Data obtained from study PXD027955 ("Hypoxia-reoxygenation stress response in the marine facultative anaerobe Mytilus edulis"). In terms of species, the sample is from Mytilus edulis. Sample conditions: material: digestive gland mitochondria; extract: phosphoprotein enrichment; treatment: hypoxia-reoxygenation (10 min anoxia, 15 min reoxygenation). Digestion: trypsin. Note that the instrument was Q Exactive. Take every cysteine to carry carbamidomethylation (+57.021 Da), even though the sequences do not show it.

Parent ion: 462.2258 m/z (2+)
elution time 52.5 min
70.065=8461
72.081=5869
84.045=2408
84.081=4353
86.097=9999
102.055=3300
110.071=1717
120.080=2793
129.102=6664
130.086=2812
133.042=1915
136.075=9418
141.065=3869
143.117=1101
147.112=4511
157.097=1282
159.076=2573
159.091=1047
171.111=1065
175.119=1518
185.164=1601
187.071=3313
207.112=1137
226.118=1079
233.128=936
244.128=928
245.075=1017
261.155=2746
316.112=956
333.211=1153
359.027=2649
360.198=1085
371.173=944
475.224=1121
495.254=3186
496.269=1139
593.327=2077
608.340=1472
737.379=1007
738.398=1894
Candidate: ADELSFNK [confident, 99%]
Mods: none
Elemental formula: C40H62N10O15
Intensity explained: 49%
Bonds covered: 5 of 7
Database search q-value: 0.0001
Protein: Phosphoinositide phospholipase C (MEDL_50967, A0A8S3U4V6)
Residues: 793-800
Residues whose order the peaks leave open: A1-D2, S5-F6
Assigned peaks:
mz,ion
84.05,E-H2O immonium
84.08,K-NH3 immonium
86.10,L/I immonium
102.06,E immonium
120.08,F immonium
129.10,y1-H2O+
130.09,y1-NH3+
147.11,y1+
159.08,a2+
187.07,b2+
244.13,y2-NH3+
261.16,y2+
316.11,b3+
495.25,y4+
608.34,y5+
737.38,y6+